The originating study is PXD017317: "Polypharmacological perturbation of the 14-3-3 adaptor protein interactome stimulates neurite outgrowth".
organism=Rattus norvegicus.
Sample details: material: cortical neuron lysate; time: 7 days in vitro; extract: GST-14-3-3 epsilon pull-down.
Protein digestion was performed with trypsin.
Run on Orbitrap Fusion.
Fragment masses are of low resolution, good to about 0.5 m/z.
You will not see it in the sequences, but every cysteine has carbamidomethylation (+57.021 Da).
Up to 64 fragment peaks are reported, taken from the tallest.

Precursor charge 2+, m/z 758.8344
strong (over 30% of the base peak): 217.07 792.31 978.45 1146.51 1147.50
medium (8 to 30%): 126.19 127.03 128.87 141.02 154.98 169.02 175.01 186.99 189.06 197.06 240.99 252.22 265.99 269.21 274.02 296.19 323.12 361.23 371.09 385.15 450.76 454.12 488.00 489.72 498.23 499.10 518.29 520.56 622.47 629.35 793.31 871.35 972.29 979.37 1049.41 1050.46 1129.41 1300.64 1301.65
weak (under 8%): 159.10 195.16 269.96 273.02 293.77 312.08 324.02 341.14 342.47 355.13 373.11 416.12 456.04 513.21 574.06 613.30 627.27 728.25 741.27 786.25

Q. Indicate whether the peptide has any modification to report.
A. No reportable modification.

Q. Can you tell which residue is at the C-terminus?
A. Arginine (R)

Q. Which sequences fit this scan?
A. SEGPPAWYMHGER (near certain, 99%)

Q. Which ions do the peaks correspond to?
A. imm W 159.10, y1 175.01, a2 189.06, b2 217.07, b3 274.02, y3 361.23, b4 371.09, y7++ 489.72, y4 498.23, y10-H2O++ 613.30, y10++ 622.47, y5 629.35, y6 792.31, y6 isotope 793.31, y7 978.45, y7 isotope 979.37, y8 1049.41, y8 isotope 1050.46, y9 1146.51, y9 isotope 1147.50, y11 1300.64, y11 isotope 1301.65

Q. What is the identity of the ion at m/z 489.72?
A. m/z 489.72 is y7++: the last 7 residues (WYMHGER), charge 2+.

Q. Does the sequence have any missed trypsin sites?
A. Zero missed sites.